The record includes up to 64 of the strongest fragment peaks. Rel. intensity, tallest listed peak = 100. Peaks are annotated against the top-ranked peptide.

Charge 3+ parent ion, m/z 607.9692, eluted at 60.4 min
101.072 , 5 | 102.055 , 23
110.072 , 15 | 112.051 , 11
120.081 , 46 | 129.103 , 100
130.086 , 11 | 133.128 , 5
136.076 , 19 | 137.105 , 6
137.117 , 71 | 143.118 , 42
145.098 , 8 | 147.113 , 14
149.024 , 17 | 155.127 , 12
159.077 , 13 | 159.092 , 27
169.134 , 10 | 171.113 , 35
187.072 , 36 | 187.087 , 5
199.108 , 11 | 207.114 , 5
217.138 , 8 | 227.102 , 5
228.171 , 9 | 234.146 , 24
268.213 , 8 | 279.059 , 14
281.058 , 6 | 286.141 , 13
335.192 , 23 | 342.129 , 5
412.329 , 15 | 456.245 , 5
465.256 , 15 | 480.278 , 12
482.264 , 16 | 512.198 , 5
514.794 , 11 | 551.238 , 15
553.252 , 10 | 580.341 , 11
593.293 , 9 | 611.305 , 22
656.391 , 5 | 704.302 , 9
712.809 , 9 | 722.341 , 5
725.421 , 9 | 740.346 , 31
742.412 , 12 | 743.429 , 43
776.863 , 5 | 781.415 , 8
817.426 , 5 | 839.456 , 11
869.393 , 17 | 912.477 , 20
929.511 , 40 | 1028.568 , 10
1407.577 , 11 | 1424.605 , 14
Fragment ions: y1 +K = 147.113 | y2 +S = 234.146 | y3 +T = 335.192 | y4 +F = 482.264 | y5 +E = 611.305 | y6 +E = 740.346 | y7 +E = 869.393 | y12 = 1424.605 | y12 2+ = 712.809 | y13 2+ +K = 776.863 | b2 +VA = 171.113 | b7 = 725.421 | b8 +N = 839.456 | y1-H2O = 129.103 | y1-NH3 = 130.086 | y3-H2O 2+ = 159.092 | y5-H2O = 593.293 | y6-H2O = 722.341 | y12-NH3 = 1407.577 | y12-NH3 2+ = 704.302 | a2 = 143.118 | int(KPTE) = 456.245 | immonium E = 102.055 | immonium F = 120.081
Match: VAVKPTENNEEEFTSK
Chance of being right: 99%
Modifications: none
Theoretical neutral mass: 1820.8792 Da
Precursor mass error: +3.6 ppm
Intensity explained: 48%
Bonds covered: 12 of 15
Protein match: Eukaryotic translation initiation factor 5B (EIF5B, O60841)
Protein positions: 79-94
Species: Homo sapiens
Order not fixed by the main ion series: V1-A2, P5-E7

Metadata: Source organism: Homo sapiens. The technique used to fragment the peptides was HCD.